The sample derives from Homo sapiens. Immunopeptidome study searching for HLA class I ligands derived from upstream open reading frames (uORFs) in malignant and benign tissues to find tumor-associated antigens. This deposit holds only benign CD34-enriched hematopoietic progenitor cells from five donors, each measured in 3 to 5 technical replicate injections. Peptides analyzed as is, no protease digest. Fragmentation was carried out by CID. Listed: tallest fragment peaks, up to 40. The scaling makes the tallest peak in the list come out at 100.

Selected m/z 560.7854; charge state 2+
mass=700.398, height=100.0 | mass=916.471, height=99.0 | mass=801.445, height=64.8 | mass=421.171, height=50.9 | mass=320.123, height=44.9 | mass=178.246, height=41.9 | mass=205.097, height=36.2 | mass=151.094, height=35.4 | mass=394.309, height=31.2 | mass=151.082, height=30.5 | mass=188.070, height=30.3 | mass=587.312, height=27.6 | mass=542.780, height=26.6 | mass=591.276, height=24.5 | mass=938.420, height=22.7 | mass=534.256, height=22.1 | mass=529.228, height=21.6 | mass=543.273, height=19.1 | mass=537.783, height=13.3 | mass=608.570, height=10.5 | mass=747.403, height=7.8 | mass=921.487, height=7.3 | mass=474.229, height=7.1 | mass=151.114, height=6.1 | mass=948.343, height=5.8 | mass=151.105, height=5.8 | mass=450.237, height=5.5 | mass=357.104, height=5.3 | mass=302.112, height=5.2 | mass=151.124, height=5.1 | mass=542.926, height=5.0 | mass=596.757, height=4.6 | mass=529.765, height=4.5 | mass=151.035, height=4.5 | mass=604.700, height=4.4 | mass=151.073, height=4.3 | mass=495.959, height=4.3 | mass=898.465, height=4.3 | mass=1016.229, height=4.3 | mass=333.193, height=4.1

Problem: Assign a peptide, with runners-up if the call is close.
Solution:
- RTTDLLTDW (99%)

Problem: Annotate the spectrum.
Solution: 205.097 -> y1, 302.112 -> y2-H2O, 320.123 -> y2, 421.171 -> y3, 474.229 -> b4, 534.256 -> y4, 587.312 -> b5, 700.398 -> b6, 801.445 -> b7, 898.465 -> b8-H2O, 916.471 -> b8

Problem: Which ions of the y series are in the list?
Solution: y1, y2, y3 and y4.

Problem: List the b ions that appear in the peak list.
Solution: b4, b5, b6, b7 and b8.